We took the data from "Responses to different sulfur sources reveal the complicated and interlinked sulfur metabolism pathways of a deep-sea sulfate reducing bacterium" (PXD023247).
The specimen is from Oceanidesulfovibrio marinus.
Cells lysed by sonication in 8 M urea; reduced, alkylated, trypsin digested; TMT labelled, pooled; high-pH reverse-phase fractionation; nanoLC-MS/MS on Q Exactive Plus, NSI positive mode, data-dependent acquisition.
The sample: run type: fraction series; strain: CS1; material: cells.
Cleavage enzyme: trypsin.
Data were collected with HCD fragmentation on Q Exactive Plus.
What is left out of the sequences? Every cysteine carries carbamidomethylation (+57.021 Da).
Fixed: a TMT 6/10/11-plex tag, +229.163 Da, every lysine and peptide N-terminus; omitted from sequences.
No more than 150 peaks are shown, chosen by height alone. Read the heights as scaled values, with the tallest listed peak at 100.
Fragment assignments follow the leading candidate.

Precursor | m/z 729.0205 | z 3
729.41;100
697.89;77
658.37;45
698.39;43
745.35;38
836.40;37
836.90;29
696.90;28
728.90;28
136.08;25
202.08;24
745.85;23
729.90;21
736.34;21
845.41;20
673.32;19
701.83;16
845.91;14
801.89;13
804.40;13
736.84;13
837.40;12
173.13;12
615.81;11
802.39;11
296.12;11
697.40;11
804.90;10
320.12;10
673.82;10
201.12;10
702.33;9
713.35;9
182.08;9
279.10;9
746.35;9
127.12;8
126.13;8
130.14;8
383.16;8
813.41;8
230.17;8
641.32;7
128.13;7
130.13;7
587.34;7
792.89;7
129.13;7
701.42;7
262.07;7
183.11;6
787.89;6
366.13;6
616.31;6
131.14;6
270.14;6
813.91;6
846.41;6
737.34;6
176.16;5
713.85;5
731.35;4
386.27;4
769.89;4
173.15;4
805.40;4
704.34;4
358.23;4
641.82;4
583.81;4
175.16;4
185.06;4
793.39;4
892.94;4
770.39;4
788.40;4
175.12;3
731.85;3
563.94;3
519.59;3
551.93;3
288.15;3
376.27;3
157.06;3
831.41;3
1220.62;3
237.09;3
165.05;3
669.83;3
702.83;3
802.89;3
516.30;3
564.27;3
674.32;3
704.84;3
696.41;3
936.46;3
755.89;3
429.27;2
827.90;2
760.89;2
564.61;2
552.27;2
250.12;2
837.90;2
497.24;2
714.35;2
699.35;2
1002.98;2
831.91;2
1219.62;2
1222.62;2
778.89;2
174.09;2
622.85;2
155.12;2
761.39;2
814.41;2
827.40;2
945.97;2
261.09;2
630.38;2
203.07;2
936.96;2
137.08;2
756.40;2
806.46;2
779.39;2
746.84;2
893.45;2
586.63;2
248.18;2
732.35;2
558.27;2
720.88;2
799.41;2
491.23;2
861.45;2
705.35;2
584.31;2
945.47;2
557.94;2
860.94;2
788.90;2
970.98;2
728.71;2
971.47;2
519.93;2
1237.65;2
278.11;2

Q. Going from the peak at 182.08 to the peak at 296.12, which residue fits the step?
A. Delta = 114.04; match: asparagine (N) (residue mass 114.04).

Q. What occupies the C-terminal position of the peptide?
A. Tyrosine, Y.

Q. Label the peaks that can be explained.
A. [(126.13, "reporter"), (127.12, "reporter"), (128.13, "reporter"), (129.13, "reporter"), (130.13, "reporter"), (130.14, "reporter"), (131.14, "reporter"), (136.08, "immonium Y"), (137.08, "immonium Y isotope"), (182.08, "y1"), (230.17, "tag ion"), (270.14, "internal-SLS-H2O"), (278.11, "y2-H2O"), (279.10, "y2-NH3"), (288.15, "internal-SLS"), (296.12, "y2"), (366.13, "y3-NH3"), (383.16, "y3"), (386.27, "b1"), (615.81, "b9++"), (616.31, "b9++ isotope"), (673.32, "b10++"), (673.82, "b10++ isotope"), (674.32, "b10++ 2nd isotope"), (701.83, "b11++"), (702.33, "b11++ isotope"), (702.83, "b11++ 2nd isotope"), (736.34, "b12-H2O++"), (736.84, "b12-H2O++ isotope"), (737.34, "b12-H2O++ 2nd isotope"), (745.35, "b12++"), (745.85, "b12++ isotope"), (746.35, "b12++ 2nd isotope"), (792.89, "b13-H2O++"), (793.39, "b13-H2O++ isotope"), (801.89, "b13++"), (802.39, "b13++ isotope"), (802.89, "b13++ 2nd isotope"), (836.40, "b14-H2O++"), (836.90, "b14-H2O++ isotope"), (837.40, "b14-H2O++ 2nd isotope"), (837.90, "b14-H2O++ 3rd isotope"), (845.41, "b14++"), (845.91, "b14++ isotope"), (846.41, "b14++ 2nd isotope"), (892.94, "b15-H2O++"), (893.45, "b15-H2O++ isotope"), (936.46, "b16-H2O++"), (936.96, "b16-H2O++ isotope"), (945.47, "b16++"), (945.97, "b16++ isotope")]

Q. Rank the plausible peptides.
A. RPINM[Oxidation]NSGDDGSLSISNY - 99%